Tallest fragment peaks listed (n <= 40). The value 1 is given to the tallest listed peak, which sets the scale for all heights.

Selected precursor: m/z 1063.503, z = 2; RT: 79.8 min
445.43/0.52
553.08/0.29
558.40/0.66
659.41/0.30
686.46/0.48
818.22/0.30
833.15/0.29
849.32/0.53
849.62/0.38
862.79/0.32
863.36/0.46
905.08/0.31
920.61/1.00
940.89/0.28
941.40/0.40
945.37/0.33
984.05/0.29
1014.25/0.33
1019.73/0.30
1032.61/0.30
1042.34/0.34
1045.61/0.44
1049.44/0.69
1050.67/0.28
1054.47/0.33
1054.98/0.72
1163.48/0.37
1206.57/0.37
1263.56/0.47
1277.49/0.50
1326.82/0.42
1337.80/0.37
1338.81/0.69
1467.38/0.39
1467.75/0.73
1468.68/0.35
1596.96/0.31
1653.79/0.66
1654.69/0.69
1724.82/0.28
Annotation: y4 445.43 | y5 558.40 | y6 686.46 | y7 849.32 | y8 920.61 | y9 1049.44 | y11 1263.56 | y13 1467.75 | y14 1596.96 | y15 1653.79 | y16 1724.82 | b7 659.41 | b9 863.36 | b12 1206.57 | b13 1277.49 | prec-H2O++ 1054.47 | y13 13C 1468.68 | y15 13C 1654.69
Best hit: NSAEAGEGM(ox)TLEAYQLQAVK 99%
PTMs: oxidation on M9
Elemental formula: C89H144N24O34S
Share of listed intensity explained: 53%
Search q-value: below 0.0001
Taxon: Prymnesium parvum
Order taken from the database: N1-E4, G8-M9, T10-L11, Q17-K20

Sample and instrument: The sample is from Prymnesium parvum. Sample conditions: strain: 12B1; material: lyophilized cell pellet; extract: tryptic peptides (urea/SDS lysate). The proteins underwent trypsin digestion. Fragmentation by CID; spectra measured on Orbitrap Fusion. Fragment tolerance: 0.5 m/z.